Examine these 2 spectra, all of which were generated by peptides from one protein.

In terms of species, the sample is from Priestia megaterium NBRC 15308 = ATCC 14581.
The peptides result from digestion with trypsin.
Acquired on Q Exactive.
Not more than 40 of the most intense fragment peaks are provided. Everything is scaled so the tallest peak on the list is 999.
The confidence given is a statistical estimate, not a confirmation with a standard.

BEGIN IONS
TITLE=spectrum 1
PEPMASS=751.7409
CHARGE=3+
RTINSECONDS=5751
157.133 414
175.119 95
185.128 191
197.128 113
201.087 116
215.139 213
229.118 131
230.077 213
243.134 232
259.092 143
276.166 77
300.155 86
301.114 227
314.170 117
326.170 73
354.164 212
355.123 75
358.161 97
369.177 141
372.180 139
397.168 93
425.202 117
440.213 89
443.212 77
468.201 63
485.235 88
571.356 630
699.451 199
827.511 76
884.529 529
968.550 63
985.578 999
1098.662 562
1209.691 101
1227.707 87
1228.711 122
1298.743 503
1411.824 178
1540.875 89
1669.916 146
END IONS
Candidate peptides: {"ALDNAVEELAEITGQKPVVTR": 0.99}
Fragment annotation: 985.578: y9, 571.356: y5, 1098.662: y10, 884.529: y8, 1298.743: y12, 157.133: a2, 243.134: int EL, 301.114: int DNA, 215.139: int IT, 230.077: int DN, 699.451: y6, 185.128: b2, 1411.824: y13, 1669.916: y15, 259.092: int EE, 229.118: int LD, 1228.711: y11 isotope, 314.170: int ELA, 201.087: int AE, 197.128: int PV, 1209.691: y11-H2O, 358.161: int VEE, 175.119: y1, 397.168: b4-NH3, 1540.875: y14, 485.235: b5, 1227.707: y11, 300.155: b3, 276.166: y2, 443.212: int EELA, 827.511: y7, 968.550: y9-NH3

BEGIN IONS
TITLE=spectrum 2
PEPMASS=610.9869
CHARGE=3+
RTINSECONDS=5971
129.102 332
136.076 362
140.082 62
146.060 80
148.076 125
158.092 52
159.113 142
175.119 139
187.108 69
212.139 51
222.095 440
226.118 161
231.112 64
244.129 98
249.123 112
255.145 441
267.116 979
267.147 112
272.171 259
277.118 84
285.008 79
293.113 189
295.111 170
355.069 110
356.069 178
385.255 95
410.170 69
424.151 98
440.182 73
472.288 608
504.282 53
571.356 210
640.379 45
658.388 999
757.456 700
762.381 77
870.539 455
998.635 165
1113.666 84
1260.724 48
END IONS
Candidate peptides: {"MYEFFDKLVSVSLPR": 0.99}
Fragment annotation: 658.388: y6, 267.116: a2, 757.456: y7, 472.288: y4, 870.539: y8, 255.145: y2-NH3, 136.076: imm. Y, 272.171: y2, 571.356: y5, 293.113: int YE, 295.111: b2, 998.635: y9, 159.113: int VS-CO, 175.119: y1, 249.123: int EF-CO, 244.129: int DK, 424.151: b3, 385.255: y3, 277.118: int EF, 1113.666: y10, 440.182: int YEF, 187.108: int VS, 410.170: int FFD, 504.282: int FDKL, 158.092: y1-NH3, 1260.724: y11, 640.379: y6-H2O

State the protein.
Large ribosomal subunit protein uL5 (rplE, A0A0B6ANK8).

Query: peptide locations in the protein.
ALDNAVEELAEITGQKPVVTR (49-69), MYEFFDKLVSVSLPR (96-110).

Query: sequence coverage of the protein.
20% of the sequence (36 out of 179 residues).